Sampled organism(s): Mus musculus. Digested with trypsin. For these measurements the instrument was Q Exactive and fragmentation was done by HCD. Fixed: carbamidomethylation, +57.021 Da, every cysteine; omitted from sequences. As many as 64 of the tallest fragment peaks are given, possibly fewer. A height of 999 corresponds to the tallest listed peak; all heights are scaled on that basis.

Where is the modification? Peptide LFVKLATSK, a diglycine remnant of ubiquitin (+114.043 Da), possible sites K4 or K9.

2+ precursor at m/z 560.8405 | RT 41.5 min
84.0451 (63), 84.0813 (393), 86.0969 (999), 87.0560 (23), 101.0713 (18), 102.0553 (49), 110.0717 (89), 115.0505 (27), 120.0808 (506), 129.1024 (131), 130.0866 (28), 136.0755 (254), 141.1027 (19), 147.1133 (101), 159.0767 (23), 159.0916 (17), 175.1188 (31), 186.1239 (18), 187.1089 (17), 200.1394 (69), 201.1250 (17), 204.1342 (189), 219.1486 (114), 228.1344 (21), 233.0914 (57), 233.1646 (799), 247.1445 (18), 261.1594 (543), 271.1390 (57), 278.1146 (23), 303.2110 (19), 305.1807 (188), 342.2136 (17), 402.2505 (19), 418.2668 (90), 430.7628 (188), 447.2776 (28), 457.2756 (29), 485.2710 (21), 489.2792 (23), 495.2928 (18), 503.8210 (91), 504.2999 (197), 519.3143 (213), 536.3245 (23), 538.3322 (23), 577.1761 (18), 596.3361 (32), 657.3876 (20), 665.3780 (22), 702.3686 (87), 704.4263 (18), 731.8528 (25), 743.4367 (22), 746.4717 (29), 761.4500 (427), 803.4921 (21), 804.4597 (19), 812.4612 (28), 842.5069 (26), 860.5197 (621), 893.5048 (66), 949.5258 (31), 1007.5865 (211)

Agreement with y(1) at 147.1133 and y(5) at 519.3143 is found for K4 but not for K9. With the modification at K4, the peptide reads LFVK(gg)LATSK.

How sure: very likely, 95%
Explained peaks:
y(1)	147.11
y(5)	519.31
y(6)	761.45
y(7)	860.52
y(7)²⁺	430.76
y(8)	1007.59
y(8)²⁺	504.30
b(2)	261.16
y(1)-H2O	129.10
y(1)-NH3	130.09
y(6)-H2O	743.44
y(7)-H2O	842.51
y(8)-H2O²⁺	495.29
b(3)-H2O	342.21
a(2)	233.16
internal FV-CO	219.15
internal FV	247.14
internal FVK(gg)	489.28
immonium K-NH3	84.08
immonium L/I	86.10
immonium F	120.08